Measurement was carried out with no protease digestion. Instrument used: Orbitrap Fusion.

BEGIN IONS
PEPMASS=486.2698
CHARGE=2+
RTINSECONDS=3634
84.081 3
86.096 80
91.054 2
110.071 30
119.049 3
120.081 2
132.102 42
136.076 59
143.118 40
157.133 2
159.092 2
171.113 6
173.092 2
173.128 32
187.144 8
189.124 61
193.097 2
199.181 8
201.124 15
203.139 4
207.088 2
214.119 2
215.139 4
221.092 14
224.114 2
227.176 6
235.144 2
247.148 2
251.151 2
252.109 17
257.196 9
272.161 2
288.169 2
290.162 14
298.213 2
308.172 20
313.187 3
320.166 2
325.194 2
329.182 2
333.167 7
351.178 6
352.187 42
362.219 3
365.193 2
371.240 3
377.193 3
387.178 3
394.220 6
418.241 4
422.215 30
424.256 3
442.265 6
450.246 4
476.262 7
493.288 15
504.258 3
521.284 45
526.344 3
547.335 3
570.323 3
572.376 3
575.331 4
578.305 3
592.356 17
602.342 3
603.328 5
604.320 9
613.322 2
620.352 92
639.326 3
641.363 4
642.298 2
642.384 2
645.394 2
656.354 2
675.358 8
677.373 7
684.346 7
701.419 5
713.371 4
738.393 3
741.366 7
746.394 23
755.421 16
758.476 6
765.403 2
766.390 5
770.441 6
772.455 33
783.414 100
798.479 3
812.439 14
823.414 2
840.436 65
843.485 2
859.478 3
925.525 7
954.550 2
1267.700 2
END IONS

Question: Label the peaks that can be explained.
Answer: 132.102 y1+, 189.124 y2+, 352.187 y3+, 171.113 b2+, 308.172 b3+, 422.215 b4+, 521.284 b5+, 620.352 b6+, 783.414 b7+, 840.436 b8+, 290.162 b3-H2O+, 504.258 b5-NH3+, 602.342 b6-H2O+, 603.328 b6-NH3+, 765.403 b7-H2O+, 766.390 b7-NH3+, 823.414 b8-NH3+, 143.118 a2+, 394.220 a4+, 493.288 a5+, 592.356 a6+, 755.421 a7+, 812.439 a8+, 193.097 int. YG-CO, 214.119 int. NV, 221.092 int. YG, 224.114 int. HN-CO, 251.151 int. LH, 252.109 int. HN, 313.187 int. NVV, 351.178 int. HNV, 365.193 int. LHN, 450.246 int. HNVV, 86.096 L/I immonium, 110.071 H immonium, 136.076 Y immonium

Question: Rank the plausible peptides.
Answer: GLHNVVYGI
Est. probability: 99%
Probable second peptide in the scan: SLAEKIQAL, 2+, precursor 486.79. Ions: 201.124 b2+, 203.139 y2+, 272.161 b3+, 572.376 y5+, 642.384 b6+, 701.419 y6+, 770.441 b7+, 772.455 y7+